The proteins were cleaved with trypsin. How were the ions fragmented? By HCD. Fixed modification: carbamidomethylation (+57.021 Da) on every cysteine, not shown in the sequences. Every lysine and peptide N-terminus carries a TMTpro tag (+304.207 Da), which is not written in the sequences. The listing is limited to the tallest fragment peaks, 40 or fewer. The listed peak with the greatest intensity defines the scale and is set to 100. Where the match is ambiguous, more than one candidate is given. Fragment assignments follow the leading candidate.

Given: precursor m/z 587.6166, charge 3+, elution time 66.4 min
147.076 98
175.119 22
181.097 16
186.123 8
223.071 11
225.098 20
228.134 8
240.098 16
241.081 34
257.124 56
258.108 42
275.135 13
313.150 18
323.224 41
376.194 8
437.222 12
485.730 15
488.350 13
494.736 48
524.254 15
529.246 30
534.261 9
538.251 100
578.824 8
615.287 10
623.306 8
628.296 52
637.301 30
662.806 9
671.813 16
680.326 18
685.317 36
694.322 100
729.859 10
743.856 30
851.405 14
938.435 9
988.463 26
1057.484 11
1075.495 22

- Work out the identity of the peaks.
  [(147.076, "y1"), (275.135, "y2"), (437.222, "b5 2+"), (988.463, "b6"), (494.736, "b6 2+"), (1075.495, "b7"), (538.251, "b7 2+"), (637.301, "b9 2+"), (694.322, "b10 2+"), (743.856, "b11 2+"), (257.124, "y2-H2O"), (258.108, "y2-NH3"), (485.730, "b6-H2O 2+"), (1057.484, "b7-H2O"), (529.246, "b7-H2O 2+"), (628.296, "b9-H2O 2+"), (685.317, "b10-H2O 2+"), (228.134, "int. VQ"), (313.150, "int. PTN")]

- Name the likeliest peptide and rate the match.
  1) HSTENDSPTNVQQ: 99%

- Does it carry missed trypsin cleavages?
  Zero.

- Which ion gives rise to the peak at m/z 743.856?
  mz=743.856; ion=b11 2+; description=the first 11 residues (HSTENDSPTNV), charge 2+